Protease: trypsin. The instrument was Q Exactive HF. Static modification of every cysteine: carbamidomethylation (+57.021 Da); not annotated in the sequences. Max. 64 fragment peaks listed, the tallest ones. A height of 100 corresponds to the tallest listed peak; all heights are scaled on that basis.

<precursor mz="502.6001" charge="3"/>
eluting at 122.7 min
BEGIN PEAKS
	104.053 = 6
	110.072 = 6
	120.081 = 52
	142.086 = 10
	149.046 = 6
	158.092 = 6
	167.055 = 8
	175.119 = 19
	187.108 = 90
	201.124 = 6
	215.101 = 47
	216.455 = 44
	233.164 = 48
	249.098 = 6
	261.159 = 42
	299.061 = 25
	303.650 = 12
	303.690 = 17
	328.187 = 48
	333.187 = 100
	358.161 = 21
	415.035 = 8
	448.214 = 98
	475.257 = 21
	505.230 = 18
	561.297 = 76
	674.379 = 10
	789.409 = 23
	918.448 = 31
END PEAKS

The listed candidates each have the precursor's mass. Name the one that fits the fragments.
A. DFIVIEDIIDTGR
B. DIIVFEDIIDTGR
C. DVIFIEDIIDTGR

DVIFIEDIIDTGR, labeled C. Matched b and y ions stand at 8 for A, 7 for B and 10 for C.

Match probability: 99%
Ions assigned:
- y3, 333.187
- y4, 448.214
- a2, 187.108
- y5, 561.297
- imm F, 120.081
- internal-IF-CO, 233.164
- b3, 328.187
- b2, 215.101
- internal-IF, 261.159
- y8, 918.448
- y7, 789.409
- internal-IED, 358.161
- b4, 475.257
- y1, 175.119
- internal-FIED, 505.230
- y6, 674.379
- y1-NH3, 158.092